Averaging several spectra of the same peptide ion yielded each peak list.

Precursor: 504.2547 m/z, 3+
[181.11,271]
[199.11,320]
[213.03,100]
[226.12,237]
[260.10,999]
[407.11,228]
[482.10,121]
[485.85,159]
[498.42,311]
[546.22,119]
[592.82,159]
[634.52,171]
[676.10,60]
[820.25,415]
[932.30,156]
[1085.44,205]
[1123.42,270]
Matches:
1. KPTVHQSQDDDLK [probable]
Formula: C63H103N19O24; Calculated monoisotopic mass: 1509.7423 Da; Residues whose order the peaks leave open: K1-P2, H5-Q6, S7-D11, L12-K13
Assignments:
226.12 → b2
260.10 → y2
498.42 → parent-H2O+++
546.22 → b5-NH3
592.82 → y10++
634.52 → y11-H2O++
820.25 → y7
1085.44 → y9

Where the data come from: Organism: Zea mays. The experiment used HCD for fragmentation. Fragment m/z values are accurate only to about 0.5.